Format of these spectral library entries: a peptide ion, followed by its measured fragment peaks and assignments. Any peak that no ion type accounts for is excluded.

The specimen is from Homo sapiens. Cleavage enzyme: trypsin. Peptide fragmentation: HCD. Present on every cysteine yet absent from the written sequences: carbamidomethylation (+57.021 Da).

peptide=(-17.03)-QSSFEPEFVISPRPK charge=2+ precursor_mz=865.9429
120.081 78 imm. F
129.103 9 y1-H2O+
147.114 10 y1+
199.108 10 internal-EP-CO
201.124 5 internal-IS
227.103 27 internal-EP
277.119 19 internal-FE
364.149 5 internal-SFE
374.171 31 internal-FEP
405.176 34 a4+
415.161 19 b4-H2O+
433.171 25 b4+
473.238 19 internal-PEFV
497.320 30 y4+
562.216 16 b5+
584.354 63 y5+
697.436 43 y6+
788.319 9 b7+
796.502 37 y7+
943.575 27 y8+
1072.608 5 y9+
1169.671 100 y10+
1298.712 5 y11+
Certainty: 99%

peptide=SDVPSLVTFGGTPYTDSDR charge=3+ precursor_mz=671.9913
120.083 81 imm. F
136.078 39 imm. Y
159.080 6 internal-GT
167.085 9 internal-PS-H2O
173.132 8 internal-SL-CO
175.074 8 a2+
175.122 38 y1+
183.116 8 internal-SL-H2O
185.095 15 internal-PS
197.132 7 internal-VP
201.127 14 internal-SL
203.069 26 b2+
221.131 8 internal-TF-CO
233.133 12 internal-PY-CO
249.129 9 internal-TF
261.128 7 internal-PY
280.170 13 internal-PSL-H2O
298.181 15 internal-PSL
302.140 9 b3+
363.172 8 internal-TFGG
377.184 12 y3+
397.249 14 internal-VPSL
427.197 13 y7++
581.303 8 b6-H2O+
593.263 36 y5+
756.326 30 y6+
853.385 100 y7+
1068.479 25 y10+
1316.600 13 y12+
Certainty: 99%

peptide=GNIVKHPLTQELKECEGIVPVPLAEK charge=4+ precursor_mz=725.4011
211.145 16 internal-PL
230.115 2 internal-TQ
235.119 3 internal-HP
257.162 5 a3+
258.144 3 y2-H2O+
276.157 4 y2+
282.182 18 internal-PLA
285.157 15 b3+
290.081 4 internal-EC
294.184 3 internal-PVP
347.102 3 internal-CEG
347.194 15 y3+
377.232 2 y7++
384.227 4 b4+
411.225 16 internal-PLAE
460.278 3 y4+
478.306 5 internal-PVPLA
557.332 100 y5+
569.297 3 internal-PLTQE
607.351 4 internal-PVPLAE
631.370 30 b6-H2O+
649.379 6 b6+
656.408 4 y6+
753.454 75 y7+
852.522 13 y8+
859.520 5 b8+
948.572 4 y9-NH3+
960.567 4 b9+
967.504 19 b17++
1024.052 6 b18++
1024.547 13 b18++ isotope
1330.756 4 b12+
Certainty: 99%

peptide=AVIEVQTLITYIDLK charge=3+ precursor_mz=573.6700
101.072 10 imm. Q
129.102 31 y1-H2O+
130.086 13 y1-NH3+
136.076 46 imm. Y
143.118 100 a2+
147.113 33 y1+
171.113 40 b2+
185.165 6 internal-VI-CO
187.144 13 internal-TL-CO
197.129 14 internal-TL-H2O
201.124 19 internal-EV-CO
211.108 8 internal-EV-H2O
212.103 15 internal-QT-H2O
213.161 6 internal-VI
215.139 38 internal-TL
228.133 12 internal-VQ
229.119 10 internal-EV
230.114 7 internal-QT
237.123 37 internal-TY-CO
242.187 7 y2-H2O+
243.134 47 internal-IE
249.159 12 internal-YI-CO
260.197 53 y2+
265.118 30 internal-TY
277.154 8 internal-YI
284.198 13 b3+
342.203 16 internal-VIE
360.191 15 internal-ITY-H2O
375.224 31 y3+
378.202 8 internal-ITY
385.244 6 a4+
392.182 29 internal-YID
413.239 28 b4+
488.309 27 y4+
493.230 24 internal-TYID
512.312 9 b5+
651.372 30 y5+
723.403 8 b7-H2O+
741.414 7 b7+
752.419 57 y6+
865.506 30 y7+
978.582 5 y8+
Certainty: 99%

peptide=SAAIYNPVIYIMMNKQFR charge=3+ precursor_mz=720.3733
131.081 39 a2+
136.075 30 imm. Y
159.076 63 b2+
197.128 11 internal-PV
230.113 100 b3+
277.155 12 internal-IY
278.113 16 internal-YN
310.212 14 internal-PVI
311.172 14 internal-NPV
315.202 19 a4+
343.196 17 b4+
474.231 11 internal-YNPV
770.411 100 y12++
823.428 11 y6+
827.429 34 y13++
908.967 46 y14++
909.465 66 y14++ isotope
954.461 25 y7+
1001.026 23 y16++
1067.549 22 y8+
1230.609 53 y9+
1343.695 35 y10+
Certainty: 99%

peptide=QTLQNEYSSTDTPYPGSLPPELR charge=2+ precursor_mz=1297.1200
101.071 2 a1+
136.075 8 imm. Y
175.120 11 y1+
199.107 2 internal-TP
212.103 8 b2-H2O+
226.082 4 internal-NE-H2O
230.115 9 b2+
242.150 8 internal-LQ
243.109 5 internal-QN
244.092 6 internal-NE
288.203 22 y2+
325.187 6 b3-H2O+
326.172 2 b3-NH3+
343.198 7 b3+
354.142 2 internal-QNE-H2O
372.151 6 internal-QNE
407.156 3 internal-NEY
437.240 2 internal-LPPE
453.247 6 b4-H2O+
454.230 2 b4-NH3+
471.256 2 b4+
514.298 11 y4+
567.286 2 b5-H2O+
568.274 10 b5-NH3+
593.339 2 y5-H2O+
594.326 10 y5-NH3+
611.351 100 y5+
696.331 4 b6-H2O+
697.315 28 b6-NH3+
724.435 11 y6+
860.386 2 b7-NH3+
868.492 2 y8+
965.542 45 y9+
1128.599 2 y10+
1225.658 32 y11+
1326.706 12 y12+
1441.742 3 y13+
1716.850 7 y16+
1879.905 2 y17+
Certainty: 99%